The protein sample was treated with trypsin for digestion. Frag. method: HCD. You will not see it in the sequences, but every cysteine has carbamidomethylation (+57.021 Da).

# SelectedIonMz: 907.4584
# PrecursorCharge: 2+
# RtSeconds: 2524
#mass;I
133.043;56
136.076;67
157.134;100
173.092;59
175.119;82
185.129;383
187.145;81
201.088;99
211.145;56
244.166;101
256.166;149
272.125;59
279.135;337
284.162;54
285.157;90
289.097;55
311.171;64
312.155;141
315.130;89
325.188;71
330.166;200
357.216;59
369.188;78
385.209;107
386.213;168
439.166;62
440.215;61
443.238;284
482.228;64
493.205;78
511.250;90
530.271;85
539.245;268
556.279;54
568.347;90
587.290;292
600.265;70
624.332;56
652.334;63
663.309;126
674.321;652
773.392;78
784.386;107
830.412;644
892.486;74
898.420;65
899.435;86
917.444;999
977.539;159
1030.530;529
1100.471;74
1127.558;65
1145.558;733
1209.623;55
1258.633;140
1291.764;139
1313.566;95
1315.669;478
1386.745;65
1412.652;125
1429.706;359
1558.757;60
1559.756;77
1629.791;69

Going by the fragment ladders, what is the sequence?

The 2+ precursor ion, m/z 907.4584, has neutral mass 1812.902 Da.

y ladder (C-terminus first), start = water + proton (19.018):
y1 175.119: +156.101 = R
y ion 386.213: +211.094 = a gap, perhaps N + P
y ion 443.238: +57.025 = G
y ion 530.271: +87.033 = S
y ion 587.290: +57.019 = G
y ion 674.321: +87.031 = S
y ion 773.392: +99.071 = V
y ion 830.412: +57.020 = G
y ion 917.444: +87.032 = S
y ion 1030.530: +113.086 = L/I
y ion 1145.558: +115.028 = D
y ion 1258.633: +113.075 = L/I
y ion 1315.669: +57.036 = G
y ion 1429.706: +114.037 = N
y ion 1558.757: +129.051 = E
y ion 1629.791: +71.034 = A
Step from the final y ion to the whole peptide (MH+): 184.12 = a gap, perhaps A + L/I

The b ions, taken from the N-terminus, build up from a proton (1.007):
b2 185.129: +184.122 = a gap, perhaps A + L/I
b3 256.166: +71.037 = A
b4 385.209: +129.043 = E
b6 556.279: +171.070 = a gap, perhaps G + N
b8 784.386: +228.107 = a gap, perhaps D + L/I, or E + V, or M + P

Partial sequence: [184.122 Da]AENGLDLSGVSGSG[211.094 Da]R. I and L are not distinguished.

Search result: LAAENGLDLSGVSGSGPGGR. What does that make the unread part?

184.122: LA, 184.121 by calculation
211.094: PGG, 211.096 by calculation
Its calculated mass is 1812.897 Da, and the precursor gives 1812.902.

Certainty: almost certain
Matched peaks: 157.134 a2 | 173.092 internal AE-CO | 175.119 y1 | 185.129 b2 | 201.088 internal AE | 256.166 b3 | 272.125 internal AAE | 285.157 internal NGL | 315.130 internal AEN | 357.216 a4 | 369.188 y4-NH3 | 385.209 b4 | 386.213 y4 | 443.238 y5 | 482.228 b5-NH3 | 530.271 y6 | 539.245 b6-NH3 | 556.279 b6 | 587.290 y7 | 652.334 b7-NH3 | 674.321 y8 | 773.392 y9 | 784.386 b8 | 830.412 y10 | 899.435 y11-H2O | 917.444 y11 | 1030.530 y12 | 1145.558 y13 | 1209.623 b13-H2O | 1258.633 y14 | 1315.669 y15 | 1429.706 y16 | 1558.757 y17 | 1559.756 y17 iso1 | 1629.791 y18